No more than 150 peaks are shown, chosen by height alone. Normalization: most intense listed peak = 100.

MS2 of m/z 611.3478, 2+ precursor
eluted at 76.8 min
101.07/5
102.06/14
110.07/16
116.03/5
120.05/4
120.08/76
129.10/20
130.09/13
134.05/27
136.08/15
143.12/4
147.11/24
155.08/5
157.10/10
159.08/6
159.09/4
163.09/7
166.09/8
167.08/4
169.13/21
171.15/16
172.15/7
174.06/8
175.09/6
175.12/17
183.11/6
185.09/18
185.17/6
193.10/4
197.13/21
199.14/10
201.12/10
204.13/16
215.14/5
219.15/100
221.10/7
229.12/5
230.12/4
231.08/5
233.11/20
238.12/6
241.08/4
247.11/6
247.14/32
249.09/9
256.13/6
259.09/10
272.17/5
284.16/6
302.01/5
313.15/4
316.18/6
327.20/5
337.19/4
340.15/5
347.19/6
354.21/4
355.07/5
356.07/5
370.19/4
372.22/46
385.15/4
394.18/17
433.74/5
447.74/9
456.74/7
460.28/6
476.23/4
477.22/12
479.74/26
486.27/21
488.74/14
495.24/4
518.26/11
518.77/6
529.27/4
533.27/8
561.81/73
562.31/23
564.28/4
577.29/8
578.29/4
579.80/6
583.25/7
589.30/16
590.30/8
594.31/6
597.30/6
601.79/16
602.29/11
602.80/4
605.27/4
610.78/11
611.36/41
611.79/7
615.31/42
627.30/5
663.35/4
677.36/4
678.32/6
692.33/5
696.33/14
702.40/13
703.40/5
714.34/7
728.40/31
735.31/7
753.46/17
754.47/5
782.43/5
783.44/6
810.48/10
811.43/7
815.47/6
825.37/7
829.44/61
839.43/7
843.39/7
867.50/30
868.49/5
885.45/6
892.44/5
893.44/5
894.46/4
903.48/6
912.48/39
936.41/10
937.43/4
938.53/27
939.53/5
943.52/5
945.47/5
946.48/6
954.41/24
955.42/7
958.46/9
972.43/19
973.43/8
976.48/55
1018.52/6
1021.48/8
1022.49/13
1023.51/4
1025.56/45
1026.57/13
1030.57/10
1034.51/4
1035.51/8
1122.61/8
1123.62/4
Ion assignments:
561.81,y12²⁺
1025.56,y11
867.50,y9
938.53,y10
147.11,y1
562.31,y12²⁺+i
197.13,b2
169.13,a2
129.10,y1-H2O
753.46,y7
102.06,imm E
1026.57,y11+i
130.09,y1-NH3
810.48,y8
284.16,b3
347.19,y3
460.28,y4
939.53,y10+i
663.35,b8
337.19,b4-H2O
Putative IDs: {"VPSAGGPPVLAEK": 0.99}
Mods: none
Chemical formula: C55H92N14O17
Calculated mass: 1220.6765 Da
Share of listed intensity explained: 20%
Protein's organism: Homo sapiens
Precursor neutral mass: 1220.681 Da
Order not fixed by the main ion series: A11-E12
Probable co-eluting peptide: FVM(+15.99)TIENPAGK/2 at m/z 611.81, with y2 204.13, b2 247.14, y4 372.22, y5 486.27, y6 615.31, y7 728.40, y8 829.44, y9 976.48

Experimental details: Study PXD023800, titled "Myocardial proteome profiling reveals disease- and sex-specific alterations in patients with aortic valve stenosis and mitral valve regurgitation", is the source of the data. Sample source (organism): Homo sapiens. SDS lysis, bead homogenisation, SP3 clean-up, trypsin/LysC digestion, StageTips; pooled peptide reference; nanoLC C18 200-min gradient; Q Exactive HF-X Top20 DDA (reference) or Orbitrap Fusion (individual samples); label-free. Sample conditions: run type: pooled QC; method: Q Exactive HF-X, label-free data-dependent acquisition, unfractionated. The digestion used trypsin. Fragment ions were generated by HCD.